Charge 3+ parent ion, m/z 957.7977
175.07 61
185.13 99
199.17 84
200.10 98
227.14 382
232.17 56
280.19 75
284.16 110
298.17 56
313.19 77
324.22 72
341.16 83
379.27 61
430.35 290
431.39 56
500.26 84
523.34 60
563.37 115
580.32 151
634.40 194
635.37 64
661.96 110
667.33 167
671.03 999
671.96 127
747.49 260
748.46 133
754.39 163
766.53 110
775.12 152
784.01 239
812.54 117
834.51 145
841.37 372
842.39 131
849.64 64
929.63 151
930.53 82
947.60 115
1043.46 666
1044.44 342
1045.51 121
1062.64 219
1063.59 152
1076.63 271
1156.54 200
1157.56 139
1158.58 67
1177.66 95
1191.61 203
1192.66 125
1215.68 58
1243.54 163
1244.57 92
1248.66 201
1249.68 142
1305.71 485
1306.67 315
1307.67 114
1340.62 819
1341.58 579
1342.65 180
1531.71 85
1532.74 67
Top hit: AQLLHALSLDEGGPEPSLSDSSSGGSFGR (very high, 99%)
PTMs: none
Calculated monoisotopic mass: 2870.3682 Da
Intensity explained: 78%
From protein: NEDD4-binding protein 3 (N4bp3, Q8C7U1)
Protein's organism: Mus musculus
Neutral mass: 2870.371 Da
Peak annotations:
175.07 61 y1
185.13 99 unassigned
199.17 84 unassigned
200.10 98 b2
227.14 382 unassigned
232.17 56 y2
280.19 75 unassigned
284.16 110 unassigned
298.17 56 unassigned
313.19 77 b3
324.22 72 unassigned
341.16 83 unassigned
379.27 61 y3
430.35 290 unassigned
431.39 56 unassigned
500.26 84 unassigned
523.34 60 y5
563.37 115 b5
580.32 151 y6
634.40 194 b6
635.37 64 b6 isotope
661.96 110 y14-H2O++
667.33 167 y7
671.03 999 y14++
671.96 127 unassigned
747.49 260 b7
748.46 133 b7 isotope
754.39 163 y8
766.53 110 b15++
775.12 152 unassigned
784.01 239 y16++
812.54 117 y17++
834.51 145 b8
841.37 372 y9
842.39 131 y9 isotope
849.64 64 b17-H2O++
929.63 151 b9-H2O
930.53 82 unassigned
947.60 115 b9
1043.46 666 y11
1044.44 342 y11 isotope
1045.51 121 unassigned
1062.64 219 b10
1063.59 152 b10 isotope
1076.63 271 unassigned
1156.54 200 y12
1157.56 139 y12 isotope
1158.58 67 unassigned
1177.66 95 unassigned
1191.61 203 b11
1192.66 125 b11 isotope
1215.68 58 unassigned
1243.54 163 y13
1244.57 92 y13 isotope
1248.66 201 b12
1249.68 142 b12 isotope
1305.71 485 b13
1306.67 315 b13 isotope
1307.67 114 unassigned
1340.62 819 y14
1341.58 579 y14 isotope
1342.65 180 unassigned
1531.71 85 b15
1532.74 67 b15 isotope

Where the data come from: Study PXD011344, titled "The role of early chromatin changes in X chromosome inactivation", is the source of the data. Source species: Mus musculus. Sample details: strain: TX1072 female embryonic stem cell line or derived clone; material: embryonic stem cell nuclear extract; extract: anti-FLAG immunoprecipitation, on-bead digest. The digesting enzyme was trypsin. Fragmentation was carried out by HCD, with Orbitrap Fusion as the instrument. Expect fragment mass errors of up to 0.5 m/z.